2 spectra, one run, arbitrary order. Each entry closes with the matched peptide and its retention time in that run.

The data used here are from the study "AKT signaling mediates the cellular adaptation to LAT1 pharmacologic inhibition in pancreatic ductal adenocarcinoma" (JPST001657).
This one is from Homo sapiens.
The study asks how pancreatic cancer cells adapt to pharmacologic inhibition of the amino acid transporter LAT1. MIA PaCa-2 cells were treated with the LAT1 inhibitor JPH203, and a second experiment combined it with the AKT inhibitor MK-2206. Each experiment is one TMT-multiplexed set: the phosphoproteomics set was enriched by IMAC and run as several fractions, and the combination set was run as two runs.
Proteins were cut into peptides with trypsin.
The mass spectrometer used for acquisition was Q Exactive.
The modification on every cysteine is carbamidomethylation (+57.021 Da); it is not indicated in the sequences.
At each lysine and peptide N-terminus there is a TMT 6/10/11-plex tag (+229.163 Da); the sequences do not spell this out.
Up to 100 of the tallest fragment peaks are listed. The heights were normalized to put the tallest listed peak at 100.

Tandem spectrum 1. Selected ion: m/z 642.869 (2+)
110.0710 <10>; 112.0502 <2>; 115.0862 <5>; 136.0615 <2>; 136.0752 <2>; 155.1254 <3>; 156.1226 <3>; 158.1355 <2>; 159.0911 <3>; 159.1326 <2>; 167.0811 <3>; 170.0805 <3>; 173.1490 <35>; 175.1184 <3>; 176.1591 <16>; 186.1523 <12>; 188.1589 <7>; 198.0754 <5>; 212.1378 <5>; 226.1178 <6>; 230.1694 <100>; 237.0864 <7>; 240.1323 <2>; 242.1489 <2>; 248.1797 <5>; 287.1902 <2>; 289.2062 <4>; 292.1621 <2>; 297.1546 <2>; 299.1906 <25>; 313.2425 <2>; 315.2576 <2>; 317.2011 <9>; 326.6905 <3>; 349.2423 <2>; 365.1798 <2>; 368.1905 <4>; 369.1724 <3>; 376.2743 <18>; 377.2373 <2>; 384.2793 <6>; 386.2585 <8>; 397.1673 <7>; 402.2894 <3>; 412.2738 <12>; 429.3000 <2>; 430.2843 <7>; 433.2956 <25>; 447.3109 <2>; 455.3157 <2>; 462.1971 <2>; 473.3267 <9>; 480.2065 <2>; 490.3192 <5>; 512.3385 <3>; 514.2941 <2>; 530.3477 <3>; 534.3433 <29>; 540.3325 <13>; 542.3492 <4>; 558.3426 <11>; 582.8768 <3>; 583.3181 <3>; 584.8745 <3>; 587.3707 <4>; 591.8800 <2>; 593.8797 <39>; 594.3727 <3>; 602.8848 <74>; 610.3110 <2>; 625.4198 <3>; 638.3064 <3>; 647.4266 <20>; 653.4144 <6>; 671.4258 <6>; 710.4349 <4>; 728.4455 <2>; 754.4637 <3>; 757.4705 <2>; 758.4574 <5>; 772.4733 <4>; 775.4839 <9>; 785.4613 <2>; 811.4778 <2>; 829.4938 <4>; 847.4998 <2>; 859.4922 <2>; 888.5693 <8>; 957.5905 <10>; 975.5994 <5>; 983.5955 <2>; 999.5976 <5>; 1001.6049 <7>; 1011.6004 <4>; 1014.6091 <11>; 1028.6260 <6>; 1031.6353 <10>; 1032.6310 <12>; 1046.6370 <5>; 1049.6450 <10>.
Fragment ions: 376.27: y1 +K, 433.30: y2 +G, 534.34: y3 +T, 647.43: y4 +L, 775.48: y5 +Q, 888.57: y6 +L, 397.17: b1 +S[+79.9663], 638.31: b3 +LQ, 757.47: y5-H2O, 758.46: y5-NH3, 412.27: b2-H3PO4, 540.33: b3-H3PO4, 653.41: b4-H3PO4, 754.46: b5-H3PO4, 811.48: b6-H3PO4, 369.17: a1, 610.31: a3, 593.88: p-H3PO4^2, 230.17: whole tag
Best hit: S[+79.9663]LQLTGK
Confidence in the match: secure
Close rivals: none in contention
Elution time: 62.1 minutes

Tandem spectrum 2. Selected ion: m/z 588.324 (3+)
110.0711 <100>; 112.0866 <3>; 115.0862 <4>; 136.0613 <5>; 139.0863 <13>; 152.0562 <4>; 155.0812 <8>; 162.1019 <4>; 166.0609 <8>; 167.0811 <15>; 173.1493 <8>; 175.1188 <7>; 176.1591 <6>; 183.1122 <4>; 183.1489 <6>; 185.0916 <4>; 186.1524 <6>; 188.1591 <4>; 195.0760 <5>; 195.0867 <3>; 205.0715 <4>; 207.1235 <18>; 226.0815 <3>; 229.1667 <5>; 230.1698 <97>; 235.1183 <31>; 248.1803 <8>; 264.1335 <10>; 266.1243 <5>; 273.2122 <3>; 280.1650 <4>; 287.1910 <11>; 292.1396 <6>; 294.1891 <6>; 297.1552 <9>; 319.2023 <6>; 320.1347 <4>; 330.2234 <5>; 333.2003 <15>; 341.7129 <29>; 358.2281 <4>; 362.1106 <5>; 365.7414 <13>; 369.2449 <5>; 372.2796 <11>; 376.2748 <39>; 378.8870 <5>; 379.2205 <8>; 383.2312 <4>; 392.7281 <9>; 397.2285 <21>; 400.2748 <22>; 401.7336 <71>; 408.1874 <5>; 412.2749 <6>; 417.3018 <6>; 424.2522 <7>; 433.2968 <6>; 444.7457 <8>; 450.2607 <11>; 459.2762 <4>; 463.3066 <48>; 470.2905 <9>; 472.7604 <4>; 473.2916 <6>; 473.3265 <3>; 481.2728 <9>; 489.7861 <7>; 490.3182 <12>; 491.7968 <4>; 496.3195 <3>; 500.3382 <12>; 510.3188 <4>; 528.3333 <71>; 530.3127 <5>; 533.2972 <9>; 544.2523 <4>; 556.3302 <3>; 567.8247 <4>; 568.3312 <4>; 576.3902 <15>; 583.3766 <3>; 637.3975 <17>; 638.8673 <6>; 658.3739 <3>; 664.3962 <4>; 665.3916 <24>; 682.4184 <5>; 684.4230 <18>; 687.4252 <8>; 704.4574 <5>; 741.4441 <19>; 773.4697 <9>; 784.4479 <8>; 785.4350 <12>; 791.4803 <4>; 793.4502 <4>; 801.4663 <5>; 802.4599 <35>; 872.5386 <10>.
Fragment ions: 376.27: y1 +K, 463.31: y2 +S, 576.39: y3 +I, 287.19: b1 +G, 400.27: b2 +L, 528.33: b3 +Q, 665.39: b4 +H, 333.20: b4^2, 793.45: b5 +Q, 397.23: b5^2, 687.43: y4-NH3, 773.47: y5-H3PO4, 872.54: y6-H3PO4, 510.32: b3-H2O, 481.27: b7-H3PO4^2, 372.28: a2, 500.34: a3, 637.40: a4, 110.07: imm(H), 230.17: whole tag
Best hit: GLQHQVS[+79.9663]QISK
Confidence in the match: secure
Close rivals: none in contention
Elution time: 57.1 minutes